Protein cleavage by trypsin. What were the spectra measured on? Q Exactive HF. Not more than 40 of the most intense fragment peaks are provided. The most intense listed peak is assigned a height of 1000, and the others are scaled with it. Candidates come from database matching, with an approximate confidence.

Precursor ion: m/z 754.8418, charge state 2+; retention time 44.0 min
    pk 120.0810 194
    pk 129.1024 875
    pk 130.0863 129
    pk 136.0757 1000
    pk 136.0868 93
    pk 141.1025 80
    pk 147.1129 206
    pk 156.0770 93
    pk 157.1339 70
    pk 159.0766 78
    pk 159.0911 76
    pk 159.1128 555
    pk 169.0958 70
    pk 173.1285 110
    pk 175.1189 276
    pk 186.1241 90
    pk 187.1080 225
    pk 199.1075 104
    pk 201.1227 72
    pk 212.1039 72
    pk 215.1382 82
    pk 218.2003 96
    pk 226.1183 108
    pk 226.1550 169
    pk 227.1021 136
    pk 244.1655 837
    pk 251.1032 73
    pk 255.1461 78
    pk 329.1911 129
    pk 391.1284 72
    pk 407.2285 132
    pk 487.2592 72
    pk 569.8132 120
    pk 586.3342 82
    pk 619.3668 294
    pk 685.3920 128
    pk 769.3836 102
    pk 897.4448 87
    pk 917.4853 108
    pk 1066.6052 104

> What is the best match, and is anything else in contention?
SVYDM(ox)QSQFYPK (prob. 99%)

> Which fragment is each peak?
F immonium (120.0810), y1-H2O (129.1024), y1-NH3 (130.0863), Y immonium (136.0757), y1 (147.1129), a2 (159.1128), b2-H2O (169.0958), b2 (187.1080), y2-H2O (226.1550), y2 (244.1655), int DM(ox)Q (391.1284), y3 (407.2285), y6 (769.3836), y7 (897.4448)

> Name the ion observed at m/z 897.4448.
m/z 897.4448: y7, the last 7 residues (QSQFYPK), charge 1+.